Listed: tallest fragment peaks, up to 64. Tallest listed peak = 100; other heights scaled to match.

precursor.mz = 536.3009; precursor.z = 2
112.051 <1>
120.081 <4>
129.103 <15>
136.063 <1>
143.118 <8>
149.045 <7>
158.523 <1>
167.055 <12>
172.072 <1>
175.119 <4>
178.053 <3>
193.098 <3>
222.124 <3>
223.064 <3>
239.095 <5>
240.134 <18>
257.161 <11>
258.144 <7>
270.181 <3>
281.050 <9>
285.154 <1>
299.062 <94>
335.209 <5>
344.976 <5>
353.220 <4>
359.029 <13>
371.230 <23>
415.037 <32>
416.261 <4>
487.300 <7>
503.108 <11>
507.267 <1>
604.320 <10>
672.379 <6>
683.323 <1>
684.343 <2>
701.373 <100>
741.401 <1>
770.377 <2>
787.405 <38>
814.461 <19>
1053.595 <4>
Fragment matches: y1 +R at 175.119; y4 +GFQ at 507.267; y5 +P at 604.320; y6 +P at 701.373; y7 +L at 814.461; b2 +EK at 258.144; b3 +L at 371.230; y6-NH3 at 684.343; b2-H2O at 240.134; b3-H2O at 353.220; imm(F) at 120.081
Peptide: EKLPPGFQR - 99%
Mods: none
Formula: C49H78N14O13
Calculated mass: 1070.5873 Da
Matched intensity: 38%
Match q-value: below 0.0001
Order not shown by the fragments: E1-K2, G6-Q8

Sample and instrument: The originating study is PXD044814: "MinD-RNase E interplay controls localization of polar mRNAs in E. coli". The sample is from Escherichia coli. Conditions of this sample: strain: chi1488 (minicell-producing); material: minicells (cell poles); extract: anti-GFP pull-down of MS2-GFP-bound RNA, on-bead tryptic digest. Proteins were subjected to digestion with trypsin. Acquisition was done on Q Exactive Plus. Processing: isotope clusters collapsed and converted to charge 1; other peaks left as measured.